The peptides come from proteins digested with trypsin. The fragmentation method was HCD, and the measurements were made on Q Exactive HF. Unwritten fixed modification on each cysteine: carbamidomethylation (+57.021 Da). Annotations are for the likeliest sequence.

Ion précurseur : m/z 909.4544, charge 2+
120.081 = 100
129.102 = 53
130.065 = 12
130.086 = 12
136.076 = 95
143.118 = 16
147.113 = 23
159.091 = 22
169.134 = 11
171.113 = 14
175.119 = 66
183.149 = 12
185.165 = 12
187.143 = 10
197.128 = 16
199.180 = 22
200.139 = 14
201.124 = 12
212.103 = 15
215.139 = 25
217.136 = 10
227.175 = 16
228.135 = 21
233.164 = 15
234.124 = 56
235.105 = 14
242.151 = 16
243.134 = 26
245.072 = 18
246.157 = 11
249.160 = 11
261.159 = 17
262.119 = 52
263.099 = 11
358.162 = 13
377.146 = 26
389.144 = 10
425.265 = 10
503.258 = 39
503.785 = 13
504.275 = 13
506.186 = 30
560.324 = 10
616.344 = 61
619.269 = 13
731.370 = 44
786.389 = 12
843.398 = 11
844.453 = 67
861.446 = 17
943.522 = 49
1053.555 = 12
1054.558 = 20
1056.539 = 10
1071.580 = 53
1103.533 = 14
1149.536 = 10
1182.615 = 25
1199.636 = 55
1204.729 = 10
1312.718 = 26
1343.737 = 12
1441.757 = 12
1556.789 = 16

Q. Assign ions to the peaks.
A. 175.119 [y1 +R], 503.258 [y5], 616.344 [y6 +L], 731.370 [y7 +D], 844.453 [y8 +L], 943.522 [y9 +V], 1071.580 [y10 +Q], 1199.636 [y11 +Q], 1312.718 [y12 +L], 1441.757 [y13 +E], 1556.789 [y14 +D], 262.119 [b2 +NF], 377.146 [b3 +D], 506.186 [b4 +E], 619.269 [b5 +L], 1053.555 [y10-H2O], 1054.558 [y10-NH3], 1182.615 [y11-NH3], 234.124 [a2], 143.118 [int LG-CO], 171.113 [int LG], 200.139 [int QV-CO], 215.139 [int EL-CO], 228.135 [int QV], 242.151 [int LQ], 243.134 [int EL], 358.162 [int DEL], 120.081 [immonium F]

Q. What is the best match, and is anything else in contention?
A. NFDELQQVLDLGGVDR
Posterior probability: 0.99